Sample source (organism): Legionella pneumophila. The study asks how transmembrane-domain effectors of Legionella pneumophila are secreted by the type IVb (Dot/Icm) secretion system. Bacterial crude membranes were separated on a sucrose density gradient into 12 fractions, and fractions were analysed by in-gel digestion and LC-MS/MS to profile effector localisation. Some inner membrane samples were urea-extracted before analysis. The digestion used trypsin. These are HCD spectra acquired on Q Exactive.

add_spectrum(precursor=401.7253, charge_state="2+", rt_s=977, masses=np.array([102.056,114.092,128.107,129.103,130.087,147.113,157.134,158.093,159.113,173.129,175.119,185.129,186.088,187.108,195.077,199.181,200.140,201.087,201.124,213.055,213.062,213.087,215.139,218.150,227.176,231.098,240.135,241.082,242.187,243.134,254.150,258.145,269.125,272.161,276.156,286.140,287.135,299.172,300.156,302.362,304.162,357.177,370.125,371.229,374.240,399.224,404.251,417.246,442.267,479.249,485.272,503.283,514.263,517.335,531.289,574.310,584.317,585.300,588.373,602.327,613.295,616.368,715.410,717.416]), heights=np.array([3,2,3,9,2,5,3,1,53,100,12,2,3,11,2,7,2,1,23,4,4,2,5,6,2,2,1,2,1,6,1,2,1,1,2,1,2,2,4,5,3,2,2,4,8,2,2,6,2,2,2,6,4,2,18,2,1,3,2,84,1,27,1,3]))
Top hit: SLANIER
Conf.: 0.50
Alternative assignments: SLANLER, probability 0.50
The sequence fits with Ile and with Leu.
What each peak is (top candidate):
* 173.129 = a2
* 602.327 = y5
* 201.124 = b2
* 531.289 = y4
* 175.119 = y1
* 417.246 = y3
* 243.134 = int IE
* 215.139 = int IE-CO
* 514.263 = y4-NH3
* 304.162 = y2
* 585.300 = y5-NH3
* 157.134 = int LA-CO
* 102.056 = imm E
* 186.088 = int AN
* 299.172 = int LAN
* 185.129 = int LA
* 287.135 = y2-NH3
* 357.177 = int NIE
* 272.161 = b3
* 715.410 = y6
* 254.150 = b3-H2O
* 158.093 = y1-NH3
* 584.317 = y5-H2O